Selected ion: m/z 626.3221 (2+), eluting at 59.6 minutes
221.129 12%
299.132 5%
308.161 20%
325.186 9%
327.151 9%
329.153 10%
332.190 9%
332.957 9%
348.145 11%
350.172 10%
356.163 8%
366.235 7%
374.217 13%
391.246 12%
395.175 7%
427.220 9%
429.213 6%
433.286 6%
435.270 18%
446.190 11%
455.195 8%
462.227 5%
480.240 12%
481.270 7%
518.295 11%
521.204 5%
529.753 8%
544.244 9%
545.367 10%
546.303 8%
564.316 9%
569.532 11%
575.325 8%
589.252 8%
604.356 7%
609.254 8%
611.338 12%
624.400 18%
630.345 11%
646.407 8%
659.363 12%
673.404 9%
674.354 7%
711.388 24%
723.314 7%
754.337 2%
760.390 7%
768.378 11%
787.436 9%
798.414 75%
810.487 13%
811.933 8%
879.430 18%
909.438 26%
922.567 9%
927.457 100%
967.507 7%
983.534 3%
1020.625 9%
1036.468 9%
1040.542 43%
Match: NPLESFELFR
P(correct): 99%
Could also be: none found
Mass error: +0.1 ppm; Backbone bonds with an ion: 6 of 9; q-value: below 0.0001; Protein match: Probable acyl-activating enzyme 18, peroxisomal (AAE18, Q84P17); Residues: 116-125
Marked peaks:
221.129 12% (unknown)
299.132 5% (unknown)
308.161 20% (b3-NH3)
325.186 9% (b3)
327.151 9% (unknown)
329.153 10% (unknown)
332.190 9% (unknown)
332.957 9% (unknown)
348.145 11% (unknown)
350.172 10% (unknown)
356.163 8% (unknown)
366.235 7% (unknown)
374.217 13% (unknown)
391.246 12% (unknown)
395.175 7% (unknown)
427.220 9% (PLES internal)
429.213 6% (unknown)
433.286 6% (unknown)
435.270 18% (y3)
446.190 11% (unknown)
455.195 8% (unknown)
462.227 5% (unknown)
480.240 12% (unknown)
481.270 7% (unknown)
518.295 11% (unknown)
521.204 5% (unknown)
529.753 8% (unknown)
544.244 9% (unknown)
545.367 10% (unknown)
546.303 8% (y4-H2O)
564.316 9% (y4)
569.532 11% (unknown)
575.325 8% (unknown)
589.252 8% (unknown)
604.356 7% (unknown)
609.254 8% (unknown)
611.338 12% (unknown)
624.400 18% (unknown)
630.345 11% (unknown)
646.407 8% (unknown)
659.363 12% (unknown)
673.404 9% (unknown)
674.354 7% (unknown)
711.388 24% (y5)
723.314 7% (unknown)
754.337 2% (unknown)
760.390 7% (unknown)
768.378 11% (unknown)
787.436 9% (unknown)
798.414 75% (y6)
810.487 13% (unknown)
811.933 8% (unknown)
879.430 18% (unknown)
909.438 26% (y7-H2O)
922.567 9% (unknown)
927.457 100% (y7)
967.507 7% (unknown)
983.534 3% (unknown)
1020.625 9% (unknown)
1036.468 9% (unknown)
1040.542 43% (y8)

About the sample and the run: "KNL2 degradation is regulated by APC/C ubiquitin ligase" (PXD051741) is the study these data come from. The sample material stems from Arabidopsis thaliana. Cleavage enzyme: trypsin. Recorded on maXis.